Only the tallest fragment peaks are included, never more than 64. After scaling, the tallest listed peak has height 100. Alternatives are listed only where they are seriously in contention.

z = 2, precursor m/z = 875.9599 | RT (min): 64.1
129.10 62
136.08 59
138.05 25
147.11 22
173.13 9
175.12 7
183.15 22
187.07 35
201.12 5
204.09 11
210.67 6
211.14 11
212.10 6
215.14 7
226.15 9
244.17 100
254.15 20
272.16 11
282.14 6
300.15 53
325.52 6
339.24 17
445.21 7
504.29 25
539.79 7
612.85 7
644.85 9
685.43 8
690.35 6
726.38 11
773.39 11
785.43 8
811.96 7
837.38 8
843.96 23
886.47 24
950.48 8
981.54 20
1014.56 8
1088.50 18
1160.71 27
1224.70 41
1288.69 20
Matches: {"EGIYPIKIM[Oxidation]ADLM[Oxidation]PK": "confident"}
Explained intensity: 76% | Bonds covered: 9 of 14 | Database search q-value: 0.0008 | Precursor neutral mass: 1749.905 Da
Fragment assignments:
129.10: y1-H2O
136.08: imm Y
147.11: y1
183.15: internal PI-CO
187.07: b2
211.14: internal PI
226.15: y2-H2O
244.17: y2
272.16: a3
282.14: b3-H2O
300.15: b3
339.24: internal PIK
445.21: b4-H2O
504.29: y4
539.79: y9++
612.85: y11-CH4SO++
644.85: y11++
690.35: y6
726.38: y12++
773.39: y7-CH4SO
837.38: y7
843.96: precursor-CH4SO++
886.47: y8-CH4SO
1014.56: y9-CH4SO
1224.70: y11-CH4SO
1288.69: y11

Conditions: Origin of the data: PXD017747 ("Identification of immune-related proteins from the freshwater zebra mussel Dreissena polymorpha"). Organism(s): Dreissena polymorpha. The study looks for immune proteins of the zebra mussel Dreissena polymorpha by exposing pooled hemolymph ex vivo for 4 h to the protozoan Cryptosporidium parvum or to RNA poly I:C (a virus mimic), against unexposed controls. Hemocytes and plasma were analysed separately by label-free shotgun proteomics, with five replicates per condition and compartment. Peptides were generated by digestion with trypsin. The instrument in this experiment was Q Exactive HF.